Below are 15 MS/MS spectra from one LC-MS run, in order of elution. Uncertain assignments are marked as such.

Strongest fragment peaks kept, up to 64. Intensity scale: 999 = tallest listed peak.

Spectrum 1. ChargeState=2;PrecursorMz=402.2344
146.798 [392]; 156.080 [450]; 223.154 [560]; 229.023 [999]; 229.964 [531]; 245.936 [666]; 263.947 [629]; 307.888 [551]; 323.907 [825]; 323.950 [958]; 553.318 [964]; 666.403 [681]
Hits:
1. HVHAALR - tentative, 55%
Fragment assignments: y(6) 666.403

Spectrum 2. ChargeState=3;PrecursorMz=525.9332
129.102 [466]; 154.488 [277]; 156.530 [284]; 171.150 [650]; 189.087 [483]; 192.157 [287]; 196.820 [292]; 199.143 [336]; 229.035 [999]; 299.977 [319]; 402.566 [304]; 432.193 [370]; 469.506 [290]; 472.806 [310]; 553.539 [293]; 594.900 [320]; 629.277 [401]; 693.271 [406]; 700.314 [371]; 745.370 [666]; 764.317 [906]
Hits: unidentified

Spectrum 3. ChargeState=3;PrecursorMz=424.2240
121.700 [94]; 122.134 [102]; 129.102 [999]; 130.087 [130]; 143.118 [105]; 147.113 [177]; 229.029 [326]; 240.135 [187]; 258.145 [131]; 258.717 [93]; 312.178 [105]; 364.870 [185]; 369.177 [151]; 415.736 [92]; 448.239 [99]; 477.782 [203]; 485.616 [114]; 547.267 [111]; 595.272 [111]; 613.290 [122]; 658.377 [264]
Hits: no reliable match

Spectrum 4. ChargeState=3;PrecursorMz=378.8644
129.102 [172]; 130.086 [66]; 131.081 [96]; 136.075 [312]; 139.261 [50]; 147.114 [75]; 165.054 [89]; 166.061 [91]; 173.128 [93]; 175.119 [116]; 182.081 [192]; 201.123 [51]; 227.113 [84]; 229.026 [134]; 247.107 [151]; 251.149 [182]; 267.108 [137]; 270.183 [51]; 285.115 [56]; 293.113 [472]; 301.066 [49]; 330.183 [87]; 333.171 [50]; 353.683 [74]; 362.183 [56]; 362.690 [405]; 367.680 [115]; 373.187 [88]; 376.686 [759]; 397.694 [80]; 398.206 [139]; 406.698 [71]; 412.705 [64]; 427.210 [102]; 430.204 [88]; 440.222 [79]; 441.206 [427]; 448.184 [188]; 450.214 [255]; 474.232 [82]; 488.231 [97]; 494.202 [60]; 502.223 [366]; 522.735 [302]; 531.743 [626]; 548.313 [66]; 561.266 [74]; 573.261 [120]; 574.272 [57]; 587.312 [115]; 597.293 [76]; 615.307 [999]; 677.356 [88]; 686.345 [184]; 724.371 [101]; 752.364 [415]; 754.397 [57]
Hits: not identified

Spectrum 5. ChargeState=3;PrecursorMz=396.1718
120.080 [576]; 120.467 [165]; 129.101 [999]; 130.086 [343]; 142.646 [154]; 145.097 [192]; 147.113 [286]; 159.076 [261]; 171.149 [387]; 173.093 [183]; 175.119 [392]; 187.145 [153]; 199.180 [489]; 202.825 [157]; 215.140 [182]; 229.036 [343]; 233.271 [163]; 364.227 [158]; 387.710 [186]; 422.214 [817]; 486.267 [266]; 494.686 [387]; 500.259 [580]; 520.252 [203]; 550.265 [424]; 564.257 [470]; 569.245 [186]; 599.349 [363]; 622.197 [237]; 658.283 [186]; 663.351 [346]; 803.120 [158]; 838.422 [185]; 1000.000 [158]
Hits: not identified

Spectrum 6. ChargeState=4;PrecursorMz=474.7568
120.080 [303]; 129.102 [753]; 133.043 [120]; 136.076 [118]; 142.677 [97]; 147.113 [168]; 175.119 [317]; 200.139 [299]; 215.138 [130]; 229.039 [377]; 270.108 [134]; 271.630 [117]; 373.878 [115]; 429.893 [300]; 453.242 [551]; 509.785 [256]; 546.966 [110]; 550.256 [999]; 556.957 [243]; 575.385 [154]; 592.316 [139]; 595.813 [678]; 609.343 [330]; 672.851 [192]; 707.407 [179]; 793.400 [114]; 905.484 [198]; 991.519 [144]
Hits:
1. NIRPAGPGDLGGLKPYDR - good, 90%
Fragment assignments: Imm-Y 136.076; y(1) 175.119; a(2) 200.139; internal PGD 270.108; y(12)+++ 429.893; y(8)++ 453.242; y(9)++ 509.785; y(4) 550.256; y(16)+++ 556.957; b(6)-NH3 592.316; y(11)++ 595.813; b(6) 609.343; y(13)++ 672.851; y(8) 905.484; b(10) 991.519

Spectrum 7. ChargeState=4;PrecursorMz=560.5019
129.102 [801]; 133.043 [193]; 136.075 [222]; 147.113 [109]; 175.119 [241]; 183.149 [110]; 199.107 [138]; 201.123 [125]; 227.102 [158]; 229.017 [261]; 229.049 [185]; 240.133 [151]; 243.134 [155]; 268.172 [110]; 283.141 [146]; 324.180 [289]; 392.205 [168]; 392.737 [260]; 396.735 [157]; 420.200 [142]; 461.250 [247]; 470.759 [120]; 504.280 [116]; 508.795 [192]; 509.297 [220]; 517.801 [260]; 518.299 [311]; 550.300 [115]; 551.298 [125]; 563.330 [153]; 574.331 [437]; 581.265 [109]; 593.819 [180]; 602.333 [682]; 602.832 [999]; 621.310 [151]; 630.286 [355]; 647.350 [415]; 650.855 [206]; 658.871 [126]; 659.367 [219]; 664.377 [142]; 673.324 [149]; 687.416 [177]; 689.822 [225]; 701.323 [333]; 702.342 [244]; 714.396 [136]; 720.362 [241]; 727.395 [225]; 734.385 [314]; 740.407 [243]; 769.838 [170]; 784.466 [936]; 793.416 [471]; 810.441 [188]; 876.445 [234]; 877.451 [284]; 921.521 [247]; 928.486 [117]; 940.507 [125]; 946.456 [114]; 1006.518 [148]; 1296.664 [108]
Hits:
1. ERADSAAC[Carbamidomethyl]C[Carbamidomethyl]DYSLHVDITR - good, 90%
Fragment assignments: Imm-C(cam) 133.043; Imm-Y 136.075; y(1) 175.119; y(8)++ 470.759; y(4) 504.280; b(6) 630.286; a(7) 673.324; y(11)++ 689.822; b(7) 701.323; y(6) 740.407; y(12)++ 769.838; y(8) 940.507

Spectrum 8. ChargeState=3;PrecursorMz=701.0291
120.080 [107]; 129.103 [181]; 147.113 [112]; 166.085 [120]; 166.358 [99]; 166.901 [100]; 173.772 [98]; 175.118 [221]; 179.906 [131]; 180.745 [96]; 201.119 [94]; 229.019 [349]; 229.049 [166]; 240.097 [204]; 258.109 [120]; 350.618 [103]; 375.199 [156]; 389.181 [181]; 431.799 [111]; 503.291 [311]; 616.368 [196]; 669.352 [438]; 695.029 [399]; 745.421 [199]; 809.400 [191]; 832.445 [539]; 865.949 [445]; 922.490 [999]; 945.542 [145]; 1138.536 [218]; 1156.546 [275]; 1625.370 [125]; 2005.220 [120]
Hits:
1. EQLLEREEEISELKAER - firm, 99%
Fragment assignments: y(1) 175.118; b(2)-H2O 240.097; b(2) 258.109; y(3) 375.199; y(4) 503.291; y(5) 616.368; prec-H2O+++ 695.029; y(6) 745.421; y(13)++ 809.400; y(7) 832.445; y(14)++ 865.949; y(15)++ 922.490; y(8) 945.542; b(9)-H2O 1138.536; b(9) 1156.546

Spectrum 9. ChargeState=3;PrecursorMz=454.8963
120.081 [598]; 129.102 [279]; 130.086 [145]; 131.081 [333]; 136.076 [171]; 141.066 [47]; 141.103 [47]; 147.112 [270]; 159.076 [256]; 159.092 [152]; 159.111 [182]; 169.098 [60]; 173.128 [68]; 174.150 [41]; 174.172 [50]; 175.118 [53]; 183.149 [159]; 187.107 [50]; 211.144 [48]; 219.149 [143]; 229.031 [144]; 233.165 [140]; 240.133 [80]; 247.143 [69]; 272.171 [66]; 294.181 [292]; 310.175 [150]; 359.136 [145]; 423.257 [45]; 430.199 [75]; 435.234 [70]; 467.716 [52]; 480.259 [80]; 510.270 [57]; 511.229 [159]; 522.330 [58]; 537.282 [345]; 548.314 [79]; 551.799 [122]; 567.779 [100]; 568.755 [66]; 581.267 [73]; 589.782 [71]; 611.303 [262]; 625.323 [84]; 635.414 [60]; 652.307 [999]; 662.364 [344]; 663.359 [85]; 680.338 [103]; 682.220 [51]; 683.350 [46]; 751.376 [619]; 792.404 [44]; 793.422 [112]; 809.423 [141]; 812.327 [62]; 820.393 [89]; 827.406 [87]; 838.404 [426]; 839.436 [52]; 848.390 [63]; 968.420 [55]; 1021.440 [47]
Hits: unassigned
Seems to contain ions of: ASVDGWFK, charge 2, m/z 455.23; its peaks: y(1) 147.112; b(2) 159.076; y(2) 294.181; y(3) 480.259; y(4) 537.282; y(5) 652.307; y(6) 751.376; y(7) 838.404

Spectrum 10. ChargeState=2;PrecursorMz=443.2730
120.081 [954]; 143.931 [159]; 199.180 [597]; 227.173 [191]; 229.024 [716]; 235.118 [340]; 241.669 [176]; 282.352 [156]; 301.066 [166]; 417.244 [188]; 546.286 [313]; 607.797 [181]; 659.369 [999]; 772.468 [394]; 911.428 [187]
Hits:
1. ILIEELR - tentative, 60%
2. LLLEEIR - speculative, 10%
3. LILEELR - speculative, 10%
4. LLLEELR - speculative, 10%
I/L variants: identical fragment masses.
Fragment assignments under the best match: a(2) 199.180; b(2) 227.173; y(3) 417.244; y(4) 546.286; y(5) 659.369

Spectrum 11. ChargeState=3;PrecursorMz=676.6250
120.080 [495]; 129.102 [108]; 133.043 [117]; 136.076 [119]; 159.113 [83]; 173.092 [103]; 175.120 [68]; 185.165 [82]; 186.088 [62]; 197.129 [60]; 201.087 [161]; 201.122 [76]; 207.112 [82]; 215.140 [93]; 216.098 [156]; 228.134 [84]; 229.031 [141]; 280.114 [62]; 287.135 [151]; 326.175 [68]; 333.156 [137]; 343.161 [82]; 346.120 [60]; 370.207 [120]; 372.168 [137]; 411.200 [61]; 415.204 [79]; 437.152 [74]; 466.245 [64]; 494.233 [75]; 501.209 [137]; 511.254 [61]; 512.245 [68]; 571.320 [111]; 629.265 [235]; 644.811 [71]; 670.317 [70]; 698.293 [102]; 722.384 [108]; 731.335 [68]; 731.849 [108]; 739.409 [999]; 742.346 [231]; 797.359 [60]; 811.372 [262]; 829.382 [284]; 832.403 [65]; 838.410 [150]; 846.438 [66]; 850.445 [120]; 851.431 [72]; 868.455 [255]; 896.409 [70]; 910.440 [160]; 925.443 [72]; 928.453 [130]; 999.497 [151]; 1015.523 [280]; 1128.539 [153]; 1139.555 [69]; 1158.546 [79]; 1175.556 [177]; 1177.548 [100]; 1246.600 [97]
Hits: none found

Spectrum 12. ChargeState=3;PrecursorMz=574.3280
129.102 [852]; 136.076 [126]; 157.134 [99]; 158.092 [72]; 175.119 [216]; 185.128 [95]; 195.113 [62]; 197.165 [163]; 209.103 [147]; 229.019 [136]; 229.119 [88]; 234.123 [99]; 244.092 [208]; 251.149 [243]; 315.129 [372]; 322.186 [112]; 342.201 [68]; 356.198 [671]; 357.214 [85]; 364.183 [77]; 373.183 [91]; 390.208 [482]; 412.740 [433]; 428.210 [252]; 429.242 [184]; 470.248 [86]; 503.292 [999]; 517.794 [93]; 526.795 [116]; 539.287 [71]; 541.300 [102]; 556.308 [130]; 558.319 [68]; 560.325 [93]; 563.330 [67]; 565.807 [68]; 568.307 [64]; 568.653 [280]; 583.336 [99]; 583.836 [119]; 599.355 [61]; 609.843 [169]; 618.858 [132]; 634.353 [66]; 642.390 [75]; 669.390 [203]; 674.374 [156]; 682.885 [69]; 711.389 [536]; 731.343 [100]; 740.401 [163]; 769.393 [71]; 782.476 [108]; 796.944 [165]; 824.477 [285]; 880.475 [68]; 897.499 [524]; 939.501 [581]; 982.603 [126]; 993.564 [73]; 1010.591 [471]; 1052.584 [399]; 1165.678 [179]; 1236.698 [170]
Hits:
1. SVVVNGIDLLENVPPR - fair, 65%
Fragment assignments: y(1)-NH3 158.092; y(1) 175.119; y(6)++ 356.198; y(7)++ 412.740; y(9)-H2O++ 517.794; y(9)++ 526.795; b(6)-NH3 539.287; b(6) 556.308; prec-NH3+++ 568.653; y(10)++ 583.336; y(10)++ iso1 583.836; b(7) 669.390; y(6) 711.389; y(7) 824.477; b(9)-NH3 880.475; b(9) 897.499; a(10) 982.603; b(10)-NH3 993.564; b(10) 1010.591; y(9) 1052.584; y(10) 1165.678

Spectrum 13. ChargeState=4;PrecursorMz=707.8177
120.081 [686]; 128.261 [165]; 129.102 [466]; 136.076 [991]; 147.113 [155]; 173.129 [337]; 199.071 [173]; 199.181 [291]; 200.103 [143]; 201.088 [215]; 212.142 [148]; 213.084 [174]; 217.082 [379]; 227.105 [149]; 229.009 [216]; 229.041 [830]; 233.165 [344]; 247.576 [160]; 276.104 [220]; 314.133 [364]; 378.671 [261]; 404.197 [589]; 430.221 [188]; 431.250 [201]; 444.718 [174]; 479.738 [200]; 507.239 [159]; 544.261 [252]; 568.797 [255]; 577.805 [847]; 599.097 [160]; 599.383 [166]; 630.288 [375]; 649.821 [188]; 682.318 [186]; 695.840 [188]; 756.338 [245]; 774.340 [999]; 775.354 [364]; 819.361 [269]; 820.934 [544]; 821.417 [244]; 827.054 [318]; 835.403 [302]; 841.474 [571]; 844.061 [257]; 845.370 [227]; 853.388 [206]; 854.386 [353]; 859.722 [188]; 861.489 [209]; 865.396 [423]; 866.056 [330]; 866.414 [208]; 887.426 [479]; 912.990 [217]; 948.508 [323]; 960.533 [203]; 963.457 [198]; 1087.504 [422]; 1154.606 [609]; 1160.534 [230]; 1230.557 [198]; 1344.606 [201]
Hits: no peptide assigned

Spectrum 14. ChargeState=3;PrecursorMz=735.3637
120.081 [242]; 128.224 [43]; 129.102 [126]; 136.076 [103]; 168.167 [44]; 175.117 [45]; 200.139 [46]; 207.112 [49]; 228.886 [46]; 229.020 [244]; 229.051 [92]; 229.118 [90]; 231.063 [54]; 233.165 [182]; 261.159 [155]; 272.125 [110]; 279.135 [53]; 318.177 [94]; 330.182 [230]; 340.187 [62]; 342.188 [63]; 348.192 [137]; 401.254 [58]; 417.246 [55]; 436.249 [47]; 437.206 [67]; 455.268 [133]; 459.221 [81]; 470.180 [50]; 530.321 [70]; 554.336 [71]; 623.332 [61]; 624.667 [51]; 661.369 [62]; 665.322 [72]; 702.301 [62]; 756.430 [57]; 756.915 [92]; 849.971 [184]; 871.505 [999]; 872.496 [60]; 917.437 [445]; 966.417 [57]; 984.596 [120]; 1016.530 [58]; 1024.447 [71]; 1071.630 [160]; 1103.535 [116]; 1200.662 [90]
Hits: unassigned

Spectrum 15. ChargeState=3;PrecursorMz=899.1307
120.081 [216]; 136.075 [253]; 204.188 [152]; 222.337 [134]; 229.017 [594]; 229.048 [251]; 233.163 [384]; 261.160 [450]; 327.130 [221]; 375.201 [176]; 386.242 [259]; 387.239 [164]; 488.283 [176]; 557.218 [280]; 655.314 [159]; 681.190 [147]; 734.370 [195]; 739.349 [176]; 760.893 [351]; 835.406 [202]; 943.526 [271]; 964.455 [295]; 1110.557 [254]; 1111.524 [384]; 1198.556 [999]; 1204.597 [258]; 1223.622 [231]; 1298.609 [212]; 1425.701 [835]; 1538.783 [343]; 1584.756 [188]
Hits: no peptide assigned
Seems to contain ions of: LFIGGLSFETTEESLR, charge 2, m/z 899.96; its peaks: b(2) 261.160; b(5) 488.283; y(6) 734.370; y(8) 964.455; y(9) 1111.524; y(10) 1198.556

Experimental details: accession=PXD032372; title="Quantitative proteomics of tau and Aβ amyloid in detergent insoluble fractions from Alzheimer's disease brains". The sample under study is from Homo sapiens. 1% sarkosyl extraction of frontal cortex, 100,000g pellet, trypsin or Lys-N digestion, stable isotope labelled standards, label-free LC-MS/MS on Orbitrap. Recorded for this sample: material: frontal cortex; clinical group: Alzheimer's disease. Protein cleavage by trypsin. Data were collected with HCD fragmentation on Orbitrap Eclipse.